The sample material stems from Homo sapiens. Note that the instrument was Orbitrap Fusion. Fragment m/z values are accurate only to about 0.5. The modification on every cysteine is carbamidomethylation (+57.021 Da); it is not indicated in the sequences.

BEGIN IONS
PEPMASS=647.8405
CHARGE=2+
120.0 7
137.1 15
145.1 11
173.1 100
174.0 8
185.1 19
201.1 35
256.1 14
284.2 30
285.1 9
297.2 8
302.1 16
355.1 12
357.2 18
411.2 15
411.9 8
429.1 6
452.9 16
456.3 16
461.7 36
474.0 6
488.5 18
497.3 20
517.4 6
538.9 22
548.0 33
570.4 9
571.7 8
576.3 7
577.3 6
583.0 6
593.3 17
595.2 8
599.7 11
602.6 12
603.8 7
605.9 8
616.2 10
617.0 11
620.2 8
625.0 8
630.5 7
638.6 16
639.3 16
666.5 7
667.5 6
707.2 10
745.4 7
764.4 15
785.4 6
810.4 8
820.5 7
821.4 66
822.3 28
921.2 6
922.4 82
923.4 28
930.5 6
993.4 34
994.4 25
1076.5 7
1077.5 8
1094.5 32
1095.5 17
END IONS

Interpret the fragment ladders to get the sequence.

Precursor: m/z 647.8405; charge: 2+; neutral mass: 1293.666 Da.

With water plus a proton (19.018) as the starting point, the y ladder from the C-terminus reads:
y ion 185.1: +166.1 = a gap of unknown composition
y ion 256.1: +71.0 = A
y ion 357.2: +101.1 = T
y ion 456.3: +99.1 = V
y ion 593.3: +137.0 = H
y ion 707.2: +113.9 = N
y ion 764.4: +57.2 = G
y ion 821.4: +57.0 = G
y ion 922.4: +101.0 = T
y ion 993.4: +71.0 = A
y ion 1094.5: +101.1 = T
From the final y ion to the whole peptide (MH+): 200.2 = tentatively A + E, or L/I + S, or T + V, order unknown

b ions, from the N-terminus, starting at a proton (1.007):
b2 201.1: +200.1 = tentatively A + E, or L/I + S, or T + V, order unknown
b3 302.1: +101.0 = T

Together the steps give [200.1]TATGGNHVTA[166.1], with each open stretch written as its mass.

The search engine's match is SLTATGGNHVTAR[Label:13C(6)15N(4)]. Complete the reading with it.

200.1: SL, 200.116 by calculation
166.1: R[Label:13C(6)15N(4)], 166.109 by calculation
Peptide mass: 1293.666 Da (calculated).

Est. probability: 99%
Peak identities:
  185.1 y1
  256.1 y2
  357.2 y3
  456.3 y4
  593.3 y5
  707.2 y6
  764.4 y7
  821.4 y8
  922.4 y9
  461.7 y9++
  993.4 y10
  497.3 y10++
  1094.5 y11
  548.0 y11++
  201.1 b2
  302.1 b3
  576.3 y5-NH3
  1076.5 y11-H2O
  1077.5 y11-NH3
  538.9 y11-H2O++
  284.2 b3-H2O
  355.1 b4-H2O
  173.1 a2
  411.2 y8++ or b9-H2O++
  638.6 parent-H2O++
  923.4 y9 iso1
  994.4 y10 iso1
  1095.5 y11 iso1